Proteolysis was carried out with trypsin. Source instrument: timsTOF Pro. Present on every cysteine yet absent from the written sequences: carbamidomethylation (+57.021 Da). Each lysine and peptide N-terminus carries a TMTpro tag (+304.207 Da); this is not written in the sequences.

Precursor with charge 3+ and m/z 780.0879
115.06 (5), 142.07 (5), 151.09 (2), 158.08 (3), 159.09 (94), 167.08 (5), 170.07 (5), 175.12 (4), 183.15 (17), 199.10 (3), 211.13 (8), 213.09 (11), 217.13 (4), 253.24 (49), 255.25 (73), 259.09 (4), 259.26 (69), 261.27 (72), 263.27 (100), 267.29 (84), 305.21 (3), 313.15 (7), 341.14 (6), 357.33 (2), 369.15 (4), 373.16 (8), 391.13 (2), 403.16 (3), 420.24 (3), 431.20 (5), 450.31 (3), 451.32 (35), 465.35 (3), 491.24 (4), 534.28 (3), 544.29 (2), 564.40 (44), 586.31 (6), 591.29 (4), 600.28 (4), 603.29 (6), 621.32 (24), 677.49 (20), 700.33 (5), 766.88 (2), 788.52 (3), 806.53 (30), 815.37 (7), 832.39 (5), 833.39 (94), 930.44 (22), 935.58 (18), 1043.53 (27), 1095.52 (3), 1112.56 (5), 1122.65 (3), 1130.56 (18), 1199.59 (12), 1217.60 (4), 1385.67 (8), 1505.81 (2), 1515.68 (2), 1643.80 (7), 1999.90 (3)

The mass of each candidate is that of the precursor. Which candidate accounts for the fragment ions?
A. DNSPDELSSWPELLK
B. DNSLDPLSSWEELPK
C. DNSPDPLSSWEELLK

C, that is, DNSPDPLSSWEELLK. Matched b and y ions by option: 8 for A, 4 for B and 13 for C.

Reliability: 99%
Interpreted peaks:
451.32	y1
564.40	y2
677.49	y3
806.53	y4
935.58	y5
420.24	b1
534.28	b2
621.32	b3
833.39	b5
930.44	b6
1043.53	b7
1130.56	b8
1217.60	b9
788.52	y4-H2O
1112.56	b8-H2O
1199.59	b9-H2O
1385.67	b10-H2O
1515.68	b11-NH3
213.09	internal PD
259.09	internal EE
403.16	internal SWE
700.33	internal PLSSWE
159.09	imm W